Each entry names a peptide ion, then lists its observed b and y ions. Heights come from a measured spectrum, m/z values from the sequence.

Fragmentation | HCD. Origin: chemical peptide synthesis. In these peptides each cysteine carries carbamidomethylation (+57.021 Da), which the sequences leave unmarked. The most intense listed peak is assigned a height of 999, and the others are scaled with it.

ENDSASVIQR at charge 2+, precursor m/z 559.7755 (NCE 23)
[
175.119: 174 "y1"
244.093: 127 "b2"
303.178: 341 "y2"
359.120: 76 "b3"
380.719: 14 "y7 2+"
416.262: 628 "y3"
438.233: 25 "y8 2+"
446.152: 43 "b4"
495.254: 33 "y9 2+"
515.330: 310 "y4"
517.189: 55 "b5"
602.362: 999 "y5"
604.221: 23 "b6"
673.399: 450 "y6"
703.289: 22 "b7"
760.431: 286 "y7"
816.373: 18 "b8"
875.458: 338 "y8"
944.432: 9 "b9"
989.501: 8 "y9"
]

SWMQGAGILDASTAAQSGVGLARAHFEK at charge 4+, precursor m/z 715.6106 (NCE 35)
[
147.113: 301 "y1"
211.111: 51 "y5 3+"
274.119: 999 "b2"
276.155: 61 "y2"
405.159: 132 "b3"
423.224: 194 "y3"
514.785: 89 "y9 2+"
533.218: 90 "b4"
560.283: 83 "y4"
592.830: 77 "y11 2+"
631.320: 106 "y5"
636.346: 249 "y12 2+"
700.376: 244 "y13 2+"
718.298: 92 "b7"
735.894: 453 "y14 2+"
771.413: 544 "y15 2+"
821.937: 292 "y16 2+"
831.382: 168 "b8"
858.458: 145 "y7"
865.453: 309 "y17 2+"
900.971: 257 "y18 2+"
958.485: 359 "y19 2+"
1015.027: 152 "y20 2+"
1028.564: 220 "y9"
1271.686: 135 "y12"
]

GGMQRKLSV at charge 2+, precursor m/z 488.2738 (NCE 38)
[
115.050: 106 "b2"
118.086: 801 "y1"
205.118: 977 "y2"
386.218: 612 "b7 2+"
429.734: 169 "b8 2+"
530.250: 348 "b5"
602.398: 157 "y5"
658.345: 999 "b6"
730.457: 452 "y6"
771.429: 163 "b7"
]

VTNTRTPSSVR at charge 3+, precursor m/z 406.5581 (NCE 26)
[
175.119: 48 "y1"
201.123: 68 "b2"
273.156: 14 "y5 2+"
401.730: 25 "y7 2+"
448.251: 13 "y4"
452.254: 154 "y8 2+"
509.275: 841 "y9 2+"
545.304: 40 "y5"
559.799: 999 "y10 2+"
646.352: 21 "y6"
]